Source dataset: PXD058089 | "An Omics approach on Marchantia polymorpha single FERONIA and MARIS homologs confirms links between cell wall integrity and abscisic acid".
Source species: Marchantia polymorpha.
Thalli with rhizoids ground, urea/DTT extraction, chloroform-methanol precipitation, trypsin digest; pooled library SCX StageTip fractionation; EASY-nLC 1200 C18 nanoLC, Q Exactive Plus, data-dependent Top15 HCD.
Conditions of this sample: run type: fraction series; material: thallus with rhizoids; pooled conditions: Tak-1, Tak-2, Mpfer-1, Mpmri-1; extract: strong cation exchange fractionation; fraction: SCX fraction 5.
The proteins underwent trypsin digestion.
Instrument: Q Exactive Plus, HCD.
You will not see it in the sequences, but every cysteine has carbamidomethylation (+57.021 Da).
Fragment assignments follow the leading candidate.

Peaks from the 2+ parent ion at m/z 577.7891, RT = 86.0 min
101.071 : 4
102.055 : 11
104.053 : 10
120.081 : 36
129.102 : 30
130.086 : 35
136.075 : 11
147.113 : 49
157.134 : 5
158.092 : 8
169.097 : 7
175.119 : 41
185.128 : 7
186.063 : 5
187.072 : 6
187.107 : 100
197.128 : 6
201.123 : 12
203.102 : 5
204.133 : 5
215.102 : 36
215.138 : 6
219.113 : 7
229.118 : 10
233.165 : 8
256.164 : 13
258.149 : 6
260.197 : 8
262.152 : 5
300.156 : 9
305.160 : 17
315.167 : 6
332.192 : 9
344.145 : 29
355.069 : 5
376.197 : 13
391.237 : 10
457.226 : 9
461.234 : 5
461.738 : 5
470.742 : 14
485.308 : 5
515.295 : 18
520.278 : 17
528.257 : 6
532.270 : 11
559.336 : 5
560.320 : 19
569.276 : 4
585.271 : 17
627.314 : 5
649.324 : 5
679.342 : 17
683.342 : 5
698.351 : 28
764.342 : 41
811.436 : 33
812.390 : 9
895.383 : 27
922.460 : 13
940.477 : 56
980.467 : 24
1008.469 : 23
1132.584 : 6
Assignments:
147.113: y1 +K
260.197: y2 +L
391.237: y3 +M
585.271: y5 +GD(na)
698.351: y6 +L
811.436: y7 +I
940.477: y8 +E
470.742: y8 2+
520.278: y9 2+ +V
215.102: b2 +DV
344.145: b3 +E
457.226: b4 +I
764.342: b7 +LGD(na)
895.383: b8 +M
1008.469: b9 +L
129.102: y1-H2O
130.086: y1-NH3
922.460: y8-H2O
461.738: y8-H2O 2+
187.107: a2
980.467: a9
569.276: parent-NH3 2+
201.123: internal VE-CO
229.118: internal VE
102.055: immonium E
104.053: immonium M
Putative IDs:
* DVEILGDMLK + a sodium ion in place of a proton (+21.982 Da) (site open), fairly confident, 90%